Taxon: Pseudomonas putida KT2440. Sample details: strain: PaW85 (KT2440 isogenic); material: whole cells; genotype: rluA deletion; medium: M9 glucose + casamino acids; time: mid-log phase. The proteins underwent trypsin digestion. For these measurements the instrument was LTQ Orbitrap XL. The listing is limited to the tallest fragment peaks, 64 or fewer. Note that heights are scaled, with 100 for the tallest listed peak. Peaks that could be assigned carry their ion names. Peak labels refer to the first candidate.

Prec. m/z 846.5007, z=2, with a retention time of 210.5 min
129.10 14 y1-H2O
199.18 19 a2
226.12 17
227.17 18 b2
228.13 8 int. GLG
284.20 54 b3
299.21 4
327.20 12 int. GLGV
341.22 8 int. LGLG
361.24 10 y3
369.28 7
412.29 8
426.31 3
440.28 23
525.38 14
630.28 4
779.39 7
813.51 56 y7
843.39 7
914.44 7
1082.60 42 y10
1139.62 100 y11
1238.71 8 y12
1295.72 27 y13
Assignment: LLGLGVGPGDPELITLK 99%
PTMs: none | Formula: C78H134N18O23 | Calculated mass: 1690.9869 Da | Precursor mass error: -0.0 ppm | Intensity explained: 79% | Protein: Precorrin-2 C(20)-methyltransferase (cobI, Q88DJ8) | Protein positions: 8-24 | Taxon: Pseudomonas putida | Neutral mass: 1690.987 Da | Stretches of unproven order: P8-D10, P11-I14, T15-K17